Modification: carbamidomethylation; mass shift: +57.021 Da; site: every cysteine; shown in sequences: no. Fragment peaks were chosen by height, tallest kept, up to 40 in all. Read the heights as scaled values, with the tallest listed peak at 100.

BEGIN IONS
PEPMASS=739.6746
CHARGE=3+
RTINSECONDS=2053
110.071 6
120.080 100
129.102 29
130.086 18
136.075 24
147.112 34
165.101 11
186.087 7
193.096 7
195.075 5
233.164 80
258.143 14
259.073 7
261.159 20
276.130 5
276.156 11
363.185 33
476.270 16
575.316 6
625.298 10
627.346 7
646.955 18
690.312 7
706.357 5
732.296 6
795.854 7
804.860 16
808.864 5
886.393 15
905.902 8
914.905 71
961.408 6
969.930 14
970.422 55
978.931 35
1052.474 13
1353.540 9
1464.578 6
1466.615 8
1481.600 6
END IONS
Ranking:
* LFQGYETEEREETELSEK (confidence 0.99)
Modifications: none
Matched intensity: 84%
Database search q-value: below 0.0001
Species: Homo sapiens
Neutral mass: 2216.002 Da
Ion assignments: 120.080: immonium F; 129.102: y1-H2O+; 130.086: y1-NH3+; 136.075: immonium Y; 147.112: y1+; 186.087: internal-QG; 233.164: a2+; 258.143: y2-H2O+; 261.159: b2+; 276.156: y2+; 363.185: y3+; 476.270: y4+; 625.298: y10++; 706.357: y6+; 795.854: y13-H2O++; 804.860: y13++; 886.393: y14++; 905.902: y15-H2O++; 914.905: y15++; 969.930: y16-H2O++; 970.422: y16-NH3++; 978.931: y16++; 1052.474: y17++

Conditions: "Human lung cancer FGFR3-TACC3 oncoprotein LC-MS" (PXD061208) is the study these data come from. The sample was sourced from Homo sapiens. Protein digestion was performed with trypsin. Which instrument and fragmentation? Orbitrap Exploris 480 and HCD.